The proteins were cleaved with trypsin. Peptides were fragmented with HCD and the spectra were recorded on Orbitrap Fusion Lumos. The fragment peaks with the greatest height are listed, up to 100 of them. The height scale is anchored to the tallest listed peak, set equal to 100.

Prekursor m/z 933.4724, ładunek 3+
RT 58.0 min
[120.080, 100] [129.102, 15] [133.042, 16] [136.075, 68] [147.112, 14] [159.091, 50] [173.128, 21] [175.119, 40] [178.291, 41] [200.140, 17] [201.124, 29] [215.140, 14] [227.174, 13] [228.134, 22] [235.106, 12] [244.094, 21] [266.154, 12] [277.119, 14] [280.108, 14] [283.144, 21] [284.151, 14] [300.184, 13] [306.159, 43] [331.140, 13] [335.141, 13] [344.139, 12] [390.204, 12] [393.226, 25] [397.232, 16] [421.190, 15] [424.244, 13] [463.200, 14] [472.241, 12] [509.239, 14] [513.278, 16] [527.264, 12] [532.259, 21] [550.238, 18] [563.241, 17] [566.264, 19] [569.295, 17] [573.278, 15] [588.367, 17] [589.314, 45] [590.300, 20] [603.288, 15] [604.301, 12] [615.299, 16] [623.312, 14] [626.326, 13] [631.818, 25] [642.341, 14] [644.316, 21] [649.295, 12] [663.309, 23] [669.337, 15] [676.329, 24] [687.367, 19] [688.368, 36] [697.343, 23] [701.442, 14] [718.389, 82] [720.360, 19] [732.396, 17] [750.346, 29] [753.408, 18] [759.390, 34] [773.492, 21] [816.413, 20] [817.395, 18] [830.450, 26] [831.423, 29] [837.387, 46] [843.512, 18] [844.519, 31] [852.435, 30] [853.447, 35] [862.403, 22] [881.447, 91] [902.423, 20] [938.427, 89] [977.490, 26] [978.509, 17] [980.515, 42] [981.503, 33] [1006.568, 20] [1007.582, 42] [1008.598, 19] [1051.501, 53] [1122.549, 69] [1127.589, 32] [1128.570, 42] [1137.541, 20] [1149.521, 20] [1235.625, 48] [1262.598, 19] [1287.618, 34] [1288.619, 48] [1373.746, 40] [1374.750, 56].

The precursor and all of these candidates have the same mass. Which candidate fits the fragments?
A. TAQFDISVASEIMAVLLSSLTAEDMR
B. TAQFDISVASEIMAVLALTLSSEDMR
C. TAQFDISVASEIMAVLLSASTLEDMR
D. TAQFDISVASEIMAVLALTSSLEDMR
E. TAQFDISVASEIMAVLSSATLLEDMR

D

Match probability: 0.99
Identified fragments: y1 (175.119); y2 (306.159); y3 (421.190); y4 (550.238); y5 (663.309); y6 (750.346); y7 (837.387); y8 (938.427); y9 (1051.501); y10 (1122.549); y11 (1235.625); b5 (563.241); b6 (676.329); b11 (1149.521); y15-H2O++ (816.413); y16-NH3++ (881.447); b3-H2O (283.144); imm. F (120.080)